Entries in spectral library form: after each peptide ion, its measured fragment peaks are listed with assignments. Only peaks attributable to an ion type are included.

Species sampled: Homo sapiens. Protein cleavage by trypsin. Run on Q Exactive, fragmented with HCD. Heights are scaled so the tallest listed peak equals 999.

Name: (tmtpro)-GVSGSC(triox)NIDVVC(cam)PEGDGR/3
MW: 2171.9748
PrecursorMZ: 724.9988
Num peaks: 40
112.087 38 imm(R-NH3)
158.092 61 y1-NH3
175.119 103 y1
187.108 86 int. VS
199.108 51 int. PE-CO
215.102 71 int. DV
215.114 46 y2-NH3
227.103 61 int. PE
229.118 45 int. ID
232.140 658 y2
260.106 51 int. VC(cam)
305.214 63 tag ion
315.645 79 y6 2+
362.236 357 b1
387.133 64 int. C(cam)PE
395.661 37 y7 2+
399.151 65 int. PEGD
404.189 217 y4
410.098 34 int. GSC(triox)N
433.310 199 a2
461.304 999 b2
515.220 35 y5-H2O
530.326 53 b3-H2O
533.231 90 y5
548.336 366 b3
587.347 35 b4-H2O
605.358 191 b4
613.257 84 y6-NH3
630.284 574 y6
664.395 51 a5
674.379 53 b5-H2O
692.390 296 b5
772.305 44 y7-H2O
773.289 66 y7-NH3
790.315 487 y7
843.384 45 b6
889.383 364 y8
957.427 65 b7
988.451 125 y9
1103.479 235 y10
Confidence: 0.90

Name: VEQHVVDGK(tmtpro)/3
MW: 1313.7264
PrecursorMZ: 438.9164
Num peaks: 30
101.071 61 imm(Q)
102.055 132 imm(E)
110.072 999 imm(H)
201.124 343 a2
209.140 293 int. HV-CO
226.164 76 y1 2+
229.118 107 b2
237.135 220 int. HV
258.109 33 int. EQ
266.125 149 int. QH
305.215 217 tag ion
336.204 37 int. HVV
357.177 48 b3
365.194 110 int. QHV
377.157 338 int. EQH-H2O
395.168 520 int. EQH
451.231 46 int. HVVD
451.320 258 y1
466.241 280 a4
476.226 114 b4-H2O
479.786 33 y6 2+
494.236 351 b4
508.342 544 y2
565.310 69 a5
593.306 111 b5
605.358 45 y3-H2O
623.369 500 y3
704.429 59 y4-H2O
722.437 415 y4
821.505 137 y5
Confidence: 0.99

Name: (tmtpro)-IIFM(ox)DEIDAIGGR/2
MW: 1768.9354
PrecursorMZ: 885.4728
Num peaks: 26
112.087 71 imm(R-NH3)
120.081 86 imm(F)
158.092 103 y1-NH3
175.119 293 y1
272.135 92 y3-NH3
289.161 89 y3
305.214 295 tag ion
390.303 318 a1
402.246 64 y4
418.298 616 b1
473.283 999 y5
503.387 78 a2
531.382 288 b2
588.308 64 y6
650.456 157 a3
678.451 113 b3
701.394 117 y7
830.436 413 y8
853.476 390 parent-CH4SO 2+
876.517 75 b5-CH4SO
945.461 79 y9
1005.557 51 b6-CH4SO
1028.499 65 y10-CH4SO
1175.569 132 y11-CH4SO
1233.670 56 b8-CH4SO
1288.654 174 y12-CH4SO
Confidence: 0.99

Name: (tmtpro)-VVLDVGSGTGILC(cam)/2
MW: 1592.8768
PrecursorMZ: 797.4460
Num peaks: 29
141.066 41 int. GT-H2O
143.118 56 int. GI-CO
145.061 29 int. GS
159.077 35 int. GT
171.113 26 int. GI
179.048 683 y1
198.087 45 int. GTG-H2O
216.098 27 int. GTG
229.118 42 int. LD
292.132 367 y2
303.130 24 int. GSGT
305.214 76 tag ion
328.186 31 int. VLD
376.288 97 a1
404.283 365 b1
503.351 334 b2
616.435 216 b3
731.462 999 b4
802.536 38 a5
830.530 322 b5
887.552 173 b6
946.591 22 a7
956.574 25 b7-H2O
974.585 74 b7
1013.593 21 b8-H2O
1031.604 33 b8
1132.655 31 b9
1171.665 40 b10-H2O
1189.675 92 b10
Confidence: 0.99

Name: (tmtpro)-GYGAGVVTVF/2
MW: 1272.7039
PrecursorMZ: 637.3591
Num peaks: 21
120.080 65 imm(F)
136.074 28 imm(Y)
157.096 14 int. GV
166.085 39 y1
173.127 171 int. VT-CO
183.113 121 int. VT-H2O
201.123 100 int. VT
265.155 37 y2
305.214 39 tag ion
362.236 53 b1
497.304 28 a2
525.299 64 b2
582.320 197 b3
625.363 49 a4
653.357 174 b4
682.383 20 a5
710.379 999 b5
781.452 157 a6
809.447 404 b6
908.515 46 b7
991.553 84 b8-H2O
Confidence: 0.99

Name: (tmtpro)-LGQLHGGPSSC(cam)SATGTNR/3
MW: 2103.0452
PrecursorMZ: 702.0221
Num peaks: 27
101.071 51 imm(Q)
110.072 999 imm(H)
159.076 59 int. SA
175.119 174 y1
195.088 90 int. HG
272.136 51 y2-NH3
305.214 180 tag ion
418.298 125 b1
427.264 90 b5 2+
447.232 66 y4
455.775 84 b6 2+
475.320 133 b2
484.286 58 b7 2+
575.384 119 a3
603.379 632 b3
619.314 57 y6
688.468 122 a4
706.348 85 y7
716.462 370 b4
866.380 77 y8
953.411 104 y9
1040.442 69 y10
1137.495 170 y11
1194.518 189 y12
1234.517 50 y13-NH3
1251.538 419 y13
1388.599 83 y14
Confidence: 0.99